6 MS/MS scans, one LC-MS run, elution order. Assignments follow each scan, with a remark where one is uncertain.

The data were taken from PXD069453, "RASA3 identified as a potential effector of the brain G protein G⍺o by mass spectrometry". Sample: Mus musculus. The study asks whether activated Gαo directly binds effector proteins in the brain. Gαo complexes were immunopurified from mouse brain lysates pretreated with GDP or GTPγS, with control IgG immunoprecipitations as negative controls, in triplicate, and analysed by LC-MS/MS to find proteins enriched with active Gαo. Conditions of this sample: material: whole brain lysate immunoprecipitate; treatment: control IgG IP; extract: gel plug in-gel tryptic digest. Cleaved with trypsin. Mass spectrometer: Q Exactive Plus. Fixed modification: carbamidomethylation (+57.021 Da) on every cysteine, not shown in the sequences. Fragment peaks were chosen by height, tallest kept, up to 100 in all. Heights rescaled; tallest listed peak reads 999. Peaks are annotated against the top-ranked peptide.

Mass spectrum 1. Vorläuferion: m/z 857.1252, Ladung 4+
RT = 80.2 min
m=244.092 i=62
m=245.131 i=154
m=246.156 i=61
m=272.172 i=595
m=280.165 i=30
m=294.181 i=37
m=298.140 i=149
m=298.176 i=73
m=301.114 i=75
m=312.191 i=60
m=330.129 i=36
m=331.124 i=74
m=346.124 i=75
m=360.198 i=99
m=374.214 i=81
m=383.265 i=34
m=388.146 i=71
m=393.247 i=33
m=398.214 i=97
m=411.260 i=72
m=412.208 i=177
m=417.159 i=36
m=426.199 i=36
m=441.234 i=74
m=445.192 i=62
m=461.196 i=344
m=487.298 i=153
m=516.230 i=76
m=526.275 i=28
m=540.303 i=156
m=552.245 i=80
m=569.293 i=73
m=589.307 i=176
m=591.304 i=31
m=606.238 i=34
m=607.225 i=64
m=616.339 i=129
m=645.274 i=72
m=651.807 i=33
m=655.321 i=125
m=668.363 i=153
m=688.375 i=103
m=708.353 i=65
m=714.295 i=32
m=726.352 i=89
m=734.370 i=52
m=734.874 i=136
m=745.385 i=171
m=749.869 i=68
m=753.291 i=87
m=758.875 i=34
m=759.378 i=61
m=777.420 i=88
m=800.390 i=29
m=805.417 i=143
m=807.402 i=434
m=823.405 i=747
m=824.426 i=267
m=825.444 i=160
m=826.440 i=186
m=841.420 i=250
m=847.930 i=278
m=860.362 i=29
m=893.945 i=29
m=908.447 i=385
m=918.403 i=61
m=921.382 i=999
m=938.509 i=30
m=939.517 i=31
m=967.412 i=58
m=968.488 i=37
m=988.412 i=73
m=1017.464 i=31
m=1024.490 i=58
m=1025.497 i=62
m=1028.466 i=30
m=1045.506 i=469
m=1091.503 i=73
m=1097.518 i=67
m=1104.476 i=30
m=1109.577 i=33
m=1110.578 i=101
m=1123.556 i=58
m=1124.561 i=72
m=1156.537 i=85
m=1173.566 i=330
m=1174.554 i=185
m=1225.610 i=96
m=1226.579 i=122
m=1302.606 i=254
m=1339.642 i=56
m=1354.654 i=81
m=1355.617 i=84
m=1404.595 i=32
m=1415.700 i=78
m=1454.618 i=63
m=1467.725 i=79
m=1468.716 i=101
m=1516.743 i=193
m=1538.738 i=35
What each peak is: -
Possible sequences: unidentified

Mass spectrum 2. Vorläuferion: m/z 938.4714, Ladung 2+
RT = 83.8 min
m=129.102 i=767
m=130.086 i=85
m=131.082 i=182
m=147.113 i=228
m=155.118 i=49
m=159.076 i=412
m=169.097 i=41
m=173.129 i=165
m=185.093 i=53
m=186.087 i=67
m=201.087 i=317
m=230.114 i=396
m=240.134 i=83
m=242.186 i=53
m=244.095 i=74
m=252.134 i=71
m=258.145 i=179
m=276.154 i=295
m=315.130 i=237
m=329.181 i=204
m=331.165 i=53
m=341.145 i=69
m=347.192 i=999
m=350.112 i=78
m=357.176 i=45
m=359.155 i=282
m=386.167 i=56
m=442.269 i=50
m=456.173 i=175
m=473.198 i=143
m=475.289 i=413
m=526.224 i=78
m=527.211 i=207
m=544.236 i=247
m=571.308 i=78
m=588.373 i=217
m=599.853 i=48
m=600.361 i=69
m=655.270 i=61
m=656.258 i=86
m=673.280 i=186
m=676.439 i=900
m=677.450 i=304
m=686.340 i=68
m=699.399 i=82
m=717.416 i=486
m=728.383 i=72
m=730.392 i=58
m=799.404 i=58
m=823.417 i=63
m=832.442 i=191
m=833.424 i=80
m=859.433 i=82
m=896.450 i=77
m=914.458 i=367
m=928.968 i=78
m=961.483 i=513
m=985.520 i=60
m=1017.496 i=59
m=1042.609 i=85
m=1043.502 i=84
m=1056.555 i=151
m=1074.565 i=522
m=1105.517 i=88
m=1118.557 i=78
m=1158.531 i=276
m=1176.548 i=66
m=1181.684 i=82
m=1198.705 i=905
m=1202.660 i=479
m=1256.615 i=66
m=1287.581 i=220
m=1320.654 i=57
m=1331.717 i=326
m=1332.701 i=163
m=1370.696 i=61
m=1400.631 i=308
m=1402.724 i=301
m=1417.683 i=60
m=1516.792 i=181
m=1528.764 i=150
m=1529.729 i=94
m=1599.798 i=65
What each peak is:
m/z 347.192: y3+
m/z 129.102: y1-H2O+
m/z 1074.565: y9+
m/z 961.483: y8+
m/z 717.416: y6+
m/z 1202.660: y10+
m/z 475.289: y4+
m/z 159.076: b2+
m/z 230.114: b3+
m/z 914.458: b9+
m/z 1331.717: y11+
m/z 201.087: internal AE
m/z 1402.724: y12+
m/z 276.154: y2+
m/z 359.155: b4+
m/z 1158.531: b11+
m/z 544.236: b6+
m/z 315.130: internal AEN
m/z 147.113: y1+
m/z 1287.581: b12+
m/z 588.373: y5+
m/z 527.211: b6-NH3+
m/z 329.181: y3-H2O+
m/z 832.442: y7+
m/z 673.280: b7+
m/z 131.082: a2+
m/z 1516.792: y13+
m/z 258.145: y2-H2O+
m/z 456.173: b5-NH3+
m/z 1056.555: y9-H2O+
m/z 1528.764: b14+
m/z 473.198: b5+
m/z 656.258: b7-NH3+
m/z 130.086: y1-NH3+
m/z 1043.502: b10+
m/z 699.399: y6-H2O+
m/z 928.968: parent-H2O++
m/z 526.224: b6-H2O+
m/z 896.450: b9-H2O+
m/z 244.095: internal EN
m/z 341.145: b4-H2O+
m/z 186.087: internal NA
m/z 1599.798: b15+
m/z 823.417: y14++
m/z 655.270: b7-H2O+
m/z 386.167: internal AAEN
m/z 242.186: internal KI
m/z 442.269: internal AEKI
Possible sequences:
1) SAAENAEKIEDELKAEK via the M+1 peak, 99%
Formula: C78H131N21O32; Matched intensity: 71%; Cleavages seen: 15 of 16; Order not fixed by the main ion series: S1-A2

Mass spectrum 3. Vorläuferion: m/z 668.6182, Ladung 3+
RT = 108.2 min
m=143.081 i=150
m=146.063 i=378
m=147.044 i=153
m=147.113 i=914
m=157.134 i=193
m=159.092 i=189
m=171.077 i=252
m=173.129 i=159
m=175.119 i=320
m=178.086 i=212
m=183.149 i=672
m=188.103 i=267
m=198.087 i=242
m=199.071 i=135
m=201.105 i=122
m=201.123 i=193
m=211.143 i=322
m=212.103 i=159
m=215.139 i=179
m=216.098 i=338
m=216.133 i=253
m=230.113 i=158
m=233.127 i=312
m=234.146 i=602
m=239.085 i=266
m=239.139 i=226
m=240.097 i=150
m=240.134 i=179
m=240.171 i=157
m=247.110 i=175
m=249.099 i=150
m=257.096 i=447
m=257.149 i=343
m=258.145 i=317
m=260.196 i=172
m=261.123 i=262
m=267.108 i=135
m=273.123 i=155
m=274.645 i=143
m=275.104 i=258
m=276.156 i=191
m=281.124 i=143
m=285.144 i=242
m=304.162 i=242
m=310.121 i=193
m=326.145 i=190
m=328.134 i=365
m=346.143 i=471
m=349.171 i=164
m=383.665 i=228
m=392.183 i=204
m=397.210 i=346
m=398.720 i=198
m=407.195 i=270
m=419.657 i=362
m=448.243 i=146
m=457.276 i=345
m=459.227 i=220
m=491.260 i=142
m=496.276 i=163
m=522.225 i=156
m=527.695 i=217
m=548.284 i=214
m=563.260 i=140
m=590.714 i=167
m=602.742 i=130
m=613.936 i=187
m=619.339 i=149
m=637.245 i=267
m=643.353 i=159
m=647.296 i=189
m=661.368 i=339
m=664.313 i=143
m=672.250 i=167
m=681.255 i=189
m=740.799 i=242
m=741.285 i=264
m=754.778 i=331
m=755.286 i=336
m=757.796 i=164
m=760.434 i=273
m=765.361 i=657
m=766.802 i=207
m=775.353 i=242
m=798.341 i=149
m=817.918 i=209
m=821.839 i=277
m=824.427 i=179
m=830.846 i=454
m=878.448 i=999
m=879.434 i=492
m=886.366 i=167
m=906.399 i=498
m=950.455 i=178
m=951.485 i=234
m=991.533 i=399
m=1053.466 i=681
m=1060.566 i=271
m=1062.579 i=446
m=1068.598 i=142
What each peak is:
m/z 147.113: y1+
m/z 234.146: y2+
m/z 830.846: y14++
m/z 397.210: y3+
m/z 216.098: b2+
m/z 821.839: y14-H2O++
m/z 188.103: a2+
m/z 216.133: y2-H2O+
m/z 198.087: b2-H2O+
m/z 326.145: b3-H2O+
m/z 950.455: y8+
m/z 886.366: y15-NH3++
m/z 496.276: y4+
m/z 643.353: y5+
m/z 199.071: b2-NH3+
m/z 602.742: y10++
Possible sequences:
1) NTQPIMDTDGSYFVYSK, carrying a calcium ion in place of two protons (+37.947 Da) at an undetermined site, 90%

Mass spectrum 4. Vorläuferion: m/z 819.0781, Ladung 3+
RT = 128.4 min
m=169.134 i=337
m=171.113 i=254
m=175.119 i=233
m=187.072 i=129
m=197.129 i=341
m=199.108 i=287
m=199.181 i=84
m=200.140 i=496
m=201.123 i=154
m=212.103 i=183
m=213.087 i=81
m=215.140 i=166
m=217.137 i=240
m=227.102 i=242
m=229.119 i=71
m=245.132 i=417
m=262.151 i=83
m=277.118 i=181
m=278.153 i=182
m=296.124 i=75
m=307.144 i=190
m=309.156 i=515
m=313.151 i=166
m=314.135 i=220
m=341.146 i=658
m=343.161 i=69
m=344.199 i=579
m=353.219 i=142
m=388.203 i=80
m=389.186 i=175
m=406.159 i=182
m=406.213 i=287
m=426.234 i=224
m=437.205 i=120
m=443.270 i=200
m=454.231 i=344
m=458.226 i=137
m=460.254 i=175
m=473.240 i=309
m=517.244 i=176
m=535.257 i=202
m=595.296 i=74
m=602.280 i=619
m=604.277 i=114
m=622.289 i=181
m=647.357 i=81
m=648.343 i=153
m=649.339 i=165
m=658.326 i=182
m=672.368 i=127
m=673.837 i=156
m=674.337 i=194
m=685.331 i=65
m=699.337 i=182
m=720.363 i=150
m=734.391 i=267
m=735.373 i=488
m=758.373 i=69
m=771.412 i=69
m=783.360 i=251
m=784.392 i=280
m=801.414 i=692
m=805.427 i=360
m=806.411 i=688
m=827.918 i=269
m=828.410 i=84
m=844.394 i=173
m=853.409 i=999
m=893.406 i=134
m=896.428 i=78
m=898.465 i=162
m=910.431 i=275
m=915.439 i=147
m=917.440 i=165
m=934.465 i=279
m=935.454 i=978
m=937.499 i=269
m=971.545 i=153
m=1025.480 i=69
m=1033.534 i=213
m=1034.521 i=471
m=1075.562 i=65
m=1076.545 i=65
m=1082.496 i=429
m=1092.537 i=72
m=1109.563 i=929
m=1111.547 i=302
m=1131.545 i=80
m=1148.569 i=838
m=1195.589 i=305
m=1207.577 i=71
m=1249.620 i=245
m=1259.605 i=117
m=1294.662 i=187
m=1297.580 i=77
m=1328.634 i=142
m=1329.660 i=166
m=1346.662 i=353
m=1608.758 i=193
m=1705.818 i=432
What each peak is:
m/z 935.454: y8+
m/z 1109.563: b10+
m/z 1148.569: y10+
m/z 801.414: b7+
m/z 806.411: y7+
m/z 602.280: internal PVFEE
m/z 344.199: internal PVF
m/z 309.156: internal PPN
m/z 200.140: b2+
m/z 735.373: y6+
m/z 1034.521: y9+
m/z 1346.662: y12+
m/z 473.240: internal PVFE
m/z 406.213: y3+
m/z 784.392: b7-NH3+
m/z 827.918: y15++
m/z 1249.620: y11+
m/z 535.257: y4+
m/z 674.337: y12++ M+1
m/z 278.153: y2+
m/z 406.159: internal FEE
m/z 699.337: internal PVFEEP
m/z 517.244: y4-H2O+
m/z 389.186: y3-NH3+
m/z 313.151: internal NPT
m/z 1329.660: y12-NH3+
m/z 917.440: y8-H2O+
m/z 898.465: b8+
m/z 673.837: y12++
m/z 648.343: y5+
m/z 1328.634: y12-H2O+
m/z 458.226: internal SLQ(+0.98)Q
m/z 672.368: b6+
m/z 1131.545: y10-NH3+
m/z 388.203: y3-H2O+
m/z 595.296: b11-NH3++
m/z 1092.537: b10-NH3+
m/z 343.161: internal NVE
Possible sequences:
1) AKPVFEEPPNPTNVEASLQ(+0.98)QMK, 98%
Formula: C108H171N27O36S; Mass error: +1.0 ppm; Matched intensity: 48%; Cleavages seen: 15 of 21; Order not fixed by the main ion series: A1-K2, P3-E6, P9-N10, M21-K22

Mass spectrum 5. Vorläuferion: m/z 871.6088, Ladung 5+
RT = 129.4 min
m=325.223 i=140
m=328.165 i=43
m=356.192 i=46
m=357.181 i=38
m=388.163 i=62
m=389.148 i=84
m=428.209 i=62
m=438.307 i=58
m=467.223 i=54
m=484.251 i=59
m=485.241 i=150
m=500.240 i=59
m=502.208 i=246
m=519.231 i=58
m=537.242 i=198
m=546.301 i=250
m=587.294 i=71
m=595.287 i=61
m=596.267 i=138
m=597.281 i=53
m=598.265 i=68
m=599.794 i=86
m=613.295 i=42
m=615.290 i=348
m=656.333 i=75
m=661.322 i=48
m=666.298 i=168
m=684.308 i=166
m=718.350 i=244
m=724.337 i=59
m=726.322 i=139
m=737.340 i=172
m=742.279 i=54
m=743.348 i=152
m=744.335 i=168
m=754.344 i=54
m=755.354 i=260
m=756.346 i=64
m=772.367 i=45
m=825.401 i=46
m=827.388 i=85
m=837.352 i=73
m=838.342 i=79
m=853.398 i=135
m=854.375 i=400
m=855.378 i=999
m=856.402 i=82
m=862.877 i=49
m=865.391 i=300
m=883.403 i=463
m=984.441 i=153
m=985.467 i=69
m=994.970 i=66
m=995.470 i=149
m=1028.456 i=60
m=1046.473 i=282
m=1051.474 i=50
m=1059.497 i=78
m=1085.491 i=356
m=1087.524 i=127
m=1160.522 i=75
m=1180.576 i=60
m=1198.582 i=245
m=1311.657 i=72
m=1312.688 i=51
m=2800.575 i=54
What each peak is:
m/z 883.403: b9+
m/z 1085.491: y10+
m/z 865.391: b9-H2O+
m/z 1046.473: b10+
m/z 755.354: b8+
m/z 546.301: y5+
m/z 1198.582: y11+
m/z 718.350: y7+
m/z 537.242: b6+
m/z 737.340: b8-H2O+
m/z 666.298: b7-H2O+
m/z 684.308: b7+
m/z 984.441: y9+
m/z 995.470: y18++ M+1
m/z 325.223: internal PVK
m/z 599.794: y11++
m/z 1059.497: y19++
m/z 656.333: y12++
m/z 1160.522: b11+
m/z 1311.657: y12+
m/z 994.970: y18++
m/z 428.209: y8++
m/z 1180.576: y11-H2O+
m/z 1028.456: b10-H2O+
m/z 438.307: internal PVKI
m/z 519.231: b6-H2O+
m/z 661.322: y6+
Possible sequences:
1) EGAAHAFAQYNM(+15.99)DQFTPVKIEGYDDQVLITEHGDLGNSR via the M+1 peak, 85%
Formula: C189H282N52O65S; Matched intensity: 48%; Cleavages seen: 16 of 38; Order not fixed by the main ion series: E1-A6, M12-I20, G22-V27, L35-R39

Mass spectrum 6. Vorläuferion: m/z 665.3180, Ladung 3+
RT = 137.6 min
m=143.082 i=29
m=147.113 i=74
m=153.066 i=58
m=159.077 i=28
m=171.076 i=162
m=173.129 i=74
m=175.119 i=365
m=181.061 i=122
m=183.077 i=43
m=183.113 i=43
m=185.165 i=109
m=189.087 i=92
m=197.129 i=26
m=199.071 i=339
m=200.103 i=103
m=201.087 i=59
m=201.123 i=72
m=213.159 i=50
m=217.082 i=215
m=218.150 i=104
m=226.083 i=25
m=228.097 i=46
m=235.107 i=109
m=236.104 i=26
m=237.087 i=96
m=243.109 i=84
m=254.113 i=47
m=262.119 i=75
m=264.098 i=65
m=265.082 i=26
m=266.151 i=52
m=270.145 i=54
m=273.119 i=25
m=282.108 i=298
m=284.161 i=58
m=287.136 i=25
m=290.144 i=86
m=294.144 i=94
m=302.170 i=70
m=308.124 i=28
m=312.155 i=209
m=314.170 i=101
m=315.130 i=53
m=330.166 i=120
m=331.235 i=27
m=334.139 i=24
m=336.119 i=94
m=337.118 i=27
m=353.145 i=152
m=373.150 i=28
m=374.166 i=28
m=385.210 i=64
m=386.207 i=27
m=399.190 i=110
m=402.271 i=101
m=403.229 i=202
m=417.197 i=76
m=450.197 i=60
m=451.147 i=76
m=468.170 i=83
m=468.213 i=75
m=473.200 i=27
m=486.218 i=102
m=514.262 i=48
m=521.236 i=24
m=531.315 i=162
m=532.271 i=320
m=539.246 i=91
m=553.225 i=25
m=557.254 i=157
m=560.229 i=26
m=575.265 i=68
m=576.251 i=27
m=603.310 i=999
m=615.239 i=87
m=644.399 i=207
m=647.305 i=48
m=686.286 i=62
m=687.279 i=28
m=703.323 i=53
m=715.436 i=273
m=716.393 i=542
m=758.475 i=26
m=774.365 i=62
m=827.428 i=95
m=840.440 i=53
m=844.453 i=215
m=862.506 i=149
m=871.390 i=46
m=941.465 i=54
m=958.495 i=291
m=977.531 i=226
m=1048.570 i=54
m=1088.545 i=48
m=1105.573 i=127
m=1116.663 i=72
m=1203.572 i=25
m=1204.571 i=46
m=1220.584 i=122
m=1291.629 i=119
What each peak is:
m/z 603.310: y5+
m/z 716.393: y6+
m/z 175.119: y1+
m/z 199.071: b2-H2O+
m/z 532.271: y4+
m/z 958.495: y8+
m/z 217.082: b2+
m/z 844.453: y7+
m/z 312.155: b3-H2O+
m/z 403.229: y3+
m/z 557.254: b6-H2O+
m/z 1105.573: y9+
m/z 1220.584: y10+
m/z 330.166: b3+
m/z 1291.629: y11+
m/z 399.190: b4-H2O+
m/z 200.103: internal AQ
m/z 486.218: b5-H2O+
m/z 314.170: internal LAE
m/z 827.428: y7-NH3+
m/z 189.087: a2+
m/z 290.144: y2+
m/z 243.109: internal NQ
m/z 417.197: b4+
m/z 262.119: internal FN
m/z 173.129: internal SL-CO
m/z 201.123: internal SL
m/z 302.170: a3+
m/z 575.265: b6+
m/z 774.365: b8+
m/z 201.087: internal AE
m/z 941.465: y8-NH3+
m/z 703.323: b7+
m/z 315.130: internal QAD
m/z 1088.545: y9-NH3+
m/z 514.262: y4-H2O+
m/z 183.077: internal AE-H2O
m/z 183.113: internal SL-H2O
m/z 374.166: internal SSAQ
m/z 159.077: internal SA
m/z 386.207: y3-NH3+
m/z 287.136: internal SAQ
m/z 1203.572: y10-NH3+
m/z 273.119: y2-NH3+
m/z 334.139: internal ADF
Possible sequences:
1) (+42.01)-SSLSSAQADFNQLAELDR, 85%
Formula: C83H132N24O33; Mass error: -3.4 ppm; Matched intensity: 59%; Cleavages seen: 15 of 17; Order not fixed by the main ion series: S1-S2, S5-A6